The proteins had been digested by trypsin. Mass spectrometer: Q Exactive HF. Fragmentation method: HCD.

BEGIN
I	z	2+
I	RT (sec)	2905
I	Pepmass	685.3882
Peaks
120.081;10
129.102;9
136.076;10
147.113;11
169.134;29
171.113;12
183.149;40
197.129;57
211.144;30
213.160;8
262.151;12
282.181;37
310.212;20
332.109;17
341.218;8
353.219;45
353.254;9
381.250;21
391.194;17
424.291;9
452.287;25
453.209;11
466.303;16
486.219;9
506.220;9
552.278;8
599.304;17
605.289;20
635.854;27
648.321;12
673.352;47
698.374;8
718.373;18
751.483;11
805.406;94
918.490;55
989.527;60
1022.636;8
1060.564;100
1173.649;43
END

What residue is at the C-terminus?
R, that is, arginine.

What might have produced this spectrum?
1. VPIAAISIVDESR (prob. 0.99)

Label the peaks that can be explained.
169.134 is a2, 183.149 is internal PI-CO, 197.129 is b2, 211.144 is internal PI, 213.160 is internal IV, 262.151 is y2, 282.181 is internal PIA, 310.212 is b3, 332.109 is internal DES, 353.219 is internal PIAA, 353.254 is a4, 381.250 is b4, 391.194 is y3, 424.291 is a5, 452.287 is b5, 466.303 is internal PIAAI, 506.220 is y4, 605.289 is y5, 635.854 is y12^2+, 718.373 is y6, 805.406 is y7, 918.490 is y8, 989.527 is y9, 1060.564 is y10, 1173.649 is y11

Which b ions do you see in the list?
b2, b3, b4 and b5.

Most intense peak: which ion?
The peak at m/z 1060.564 is the ion y10, which here means the last 10 residues (AAISIVDESR), charge 1+.

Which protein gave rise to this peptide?
Slr1143 protein (slr1143, P73272), residues 43 to 55.

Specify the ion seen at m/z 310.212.
Assignment for m/z 310.212: b3, i.e. the first 3 residues (VPI), charge 1+.